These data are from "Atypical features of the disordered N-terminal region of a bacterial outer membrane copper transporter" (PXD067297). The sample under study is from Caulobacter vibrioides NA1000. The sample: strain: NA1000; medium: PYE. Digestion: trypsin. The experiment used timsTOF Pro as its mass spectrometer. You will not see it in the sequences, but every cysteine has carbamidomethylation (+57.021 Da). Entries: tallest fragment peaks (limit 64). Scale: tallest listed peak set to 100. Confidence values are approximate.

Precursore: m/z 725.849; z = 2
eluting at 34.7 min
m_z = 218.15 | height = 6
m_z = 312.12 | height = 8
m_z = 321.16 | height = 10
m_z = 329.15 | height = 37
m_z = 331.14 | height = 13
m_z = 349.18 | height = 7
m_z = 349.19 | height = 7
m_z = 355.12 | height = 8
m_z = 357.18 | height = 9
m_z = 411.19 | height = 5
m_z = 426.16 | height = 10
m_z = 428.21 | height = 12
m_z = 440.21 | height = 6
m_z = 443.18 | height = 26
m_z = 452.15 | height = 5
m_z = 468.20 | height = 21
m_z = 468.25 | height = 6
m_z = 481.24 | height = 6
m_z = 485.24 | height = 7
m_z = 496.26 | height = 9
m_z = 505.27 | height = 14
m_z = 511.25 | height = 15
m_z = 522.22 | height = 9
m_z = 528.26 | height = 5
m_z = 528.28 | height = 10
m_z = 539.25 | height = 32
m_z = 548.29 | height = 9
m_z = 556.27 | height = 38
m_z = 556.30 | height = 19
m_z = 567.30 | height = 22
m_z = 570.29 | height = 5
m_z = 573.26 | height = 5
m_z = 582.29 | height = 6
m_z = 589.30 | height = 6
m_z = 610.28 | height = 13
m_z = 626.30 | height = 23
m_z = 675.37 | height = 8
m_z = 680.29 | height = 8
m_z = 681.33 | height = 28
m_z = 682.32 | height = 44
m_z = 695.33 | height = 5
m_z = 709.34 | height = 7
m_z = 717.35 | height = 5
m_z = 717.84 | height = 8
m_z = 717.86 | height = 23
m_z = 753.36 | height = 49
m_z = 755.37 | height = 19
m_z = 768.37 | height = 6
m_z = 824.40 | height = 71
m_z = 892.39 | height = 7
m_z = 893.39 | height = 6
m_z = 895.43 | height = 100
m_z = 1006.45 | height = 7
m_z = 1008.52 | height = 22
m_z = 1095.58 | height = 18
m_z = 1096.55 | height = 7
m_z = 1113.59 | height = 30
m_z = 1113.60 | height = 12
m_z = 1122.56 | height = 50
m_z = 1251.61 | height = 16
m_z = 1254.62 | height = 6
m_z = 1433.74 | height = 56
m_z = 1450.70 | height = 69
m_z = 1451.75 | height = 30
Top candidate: AQENLAAADAFMAK, 99%
PTMs: none | Molecular formula: C62H99N17O21S | Calculated monoisotopic mass: 1449.6922 Da | Explained intensity: 61% | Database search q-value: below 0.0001 | Observed mass: 1449.683 Da | Order not fixed by the main ion series: A1-Q2, A13-K14
Peak labels: y2 +AK = 218.15; y3 +M = 349.19; y4 +F = 496.26; y5 +A = 567.30; y6 +D = 682.32; y7 +A = 753.36; y8 +A = 824.40; y9 +A = 895.43; y10 +L = 1008.52; y11 +N = 1122.56; y12 +E = 1251.61; y12^2+ = 626.30; b3 +AQE = 329.15; b4 +N = 443.18; b5 +L = 556.27; b3-NH3 = 312.12; b4-NH3 = 426.16; b5-NH3 = 539.25; b6-NH3 = 610.28; b7-NH3 = 681.33; a5 = 528.28; precursor-NH3^2+ = 717.35; precursor = 1450.70; ENL internal = 357.18; ENLA internal = 428.21